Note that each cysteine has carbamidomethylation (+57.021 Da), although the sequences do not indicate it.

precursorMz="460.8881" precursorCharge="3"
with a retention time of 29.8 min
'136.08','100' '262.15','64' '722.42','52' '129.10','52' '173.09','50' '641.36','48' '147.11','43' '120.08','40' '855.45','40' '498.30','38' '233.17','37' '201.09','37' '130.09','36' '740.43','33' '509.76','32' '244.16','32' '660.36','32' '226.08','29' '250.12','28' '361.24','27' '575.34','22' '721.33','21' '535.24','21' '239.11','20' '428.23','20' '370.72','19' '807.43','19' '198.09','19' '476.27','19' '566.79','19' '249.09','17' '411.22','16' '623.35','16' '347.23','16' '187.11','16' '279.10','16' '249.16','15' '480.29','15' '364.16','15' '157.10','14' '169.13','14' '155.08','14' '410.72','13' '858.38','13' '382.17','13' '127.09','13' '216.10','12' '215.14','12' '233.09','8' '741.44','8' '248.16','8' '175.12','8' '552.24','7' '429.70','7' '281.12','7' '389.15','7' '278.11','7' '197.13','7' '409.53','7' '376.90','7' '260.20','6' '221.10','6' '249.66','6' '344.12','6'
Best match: M(ox)TNYDVE(me)HTIK
Match confidence: very likely
Other candidates: none
Elemental formula: C59H93N15O21S
Precursor error: +2.4 ppm
Explained intensity: 55%
Cleavages seen: 9 of 10
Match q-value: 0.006
Source protein: Annexin A6 (ANXA6, P08133)
Location: 569-579
Protein's organism: Homo sapiens
Observed mass: 1379.642 Da
Residues the ladder does not order: M1-T2
Matched peaks:
136.08 → Y immonium
722.42 → y6-H2O
129.10 → y1-H2O
641.36 → y5
147.11 → y1
855.45 → y7
498.30 → y4
130.09 → y1-NH3
740.43 → y6
509.76 → y8^2
250.12 → internal NY-CO
361.24 → y3
239.11 → internal HT
428.23 → y7^2
370.72 → y6^2
198.09 → internal TN-H2O
566.79 → y9^2
249.09 → b2
623.35 → y5-H2O
279.10 → internal YD
480.29 → y4-H2O
364.16 → internal E(me)HT-H2O
382.17 → internal E(me)HT
216.10 → internal TN
215.14 → internal TI
281.12 → internal E(me)H
278.11 → internal NY
197.13 → internal TI-H2O
260.20 → y2
221.10 → a2
249.66 → y4^2

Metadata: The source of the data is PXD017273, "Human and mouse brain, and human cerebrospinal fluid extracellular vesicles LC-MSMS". The study covers Homo sapiens and Mus musculus. Recorded for this sample: material: cerebrospinal fluid extracellular vesicles; extract: phosphatidylserine affinity capture (MagCapture), in-gel digestion. Proteins were subjected to digestion with trypsin. Fragmentation: HCD; instrument: Q Exactive HF.